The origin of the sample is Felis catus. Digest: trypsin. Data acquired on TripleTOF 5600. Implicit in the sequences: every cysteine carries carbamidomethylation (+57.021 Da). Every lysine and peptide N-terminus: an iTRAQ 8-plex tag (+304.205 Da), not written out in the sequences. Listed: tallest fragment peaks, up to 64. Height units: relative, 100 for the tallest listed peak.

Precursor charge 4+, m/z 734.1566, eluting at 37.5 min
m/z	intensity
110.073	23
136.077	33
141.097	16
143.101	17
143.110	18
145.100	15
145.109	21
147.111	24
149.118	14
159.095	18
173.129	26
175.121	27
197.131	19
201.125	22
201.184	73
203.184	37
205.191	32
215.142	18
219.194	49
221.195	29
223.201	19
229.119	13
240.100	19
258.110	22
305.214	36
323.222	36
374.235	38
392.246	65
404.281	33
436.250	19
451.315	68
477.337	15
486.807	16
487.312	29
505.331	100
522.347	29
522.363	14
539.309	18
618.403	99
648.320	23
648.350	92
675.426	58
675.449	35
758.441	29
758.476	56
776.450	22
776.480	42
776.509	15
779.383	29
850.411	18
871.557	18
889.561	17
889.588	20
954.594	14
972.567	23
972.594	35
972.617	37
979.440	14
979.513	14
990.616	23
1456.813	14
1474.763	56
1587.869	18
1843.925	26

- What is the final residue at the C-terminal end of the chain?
  Lysine (K).

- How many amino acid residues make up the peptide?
  20 residues in total.

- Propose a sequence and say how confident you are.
  SILGTLTVEQIYQDRDQFAK
Chance of being right: 0.99

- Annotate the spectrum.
  136.077: imm(Y)
305.214: whole tag
392.246: b(1)+
451.315: y(1)+
477.337: a(2)+
487.312: b(2)-H2O+
505.331: b(2)+
522.363: y(2)+
618.403: b(3)+
675.426: b(4)+
758.476: b(5)-H2O+
776.480: b(5)+
871.557: b(6)-H2O+
889.561: b(6)+
972.594: b(7)-H2O+
990.616: b(7)+
1474.763: y(9)+
1587.869: y(10)+

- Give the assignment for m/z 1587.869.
  m/z 1587.869 is labelled y(10)+, which refers to the last 10 residues (IYQDRDQFAK), charge 1+.

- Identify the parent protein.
  Flotillin (FLOT2, A0ABI8AMH0), residues 113 to 132.

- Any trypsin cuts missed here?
  Yes, 1; the enzyme did not cut after R15.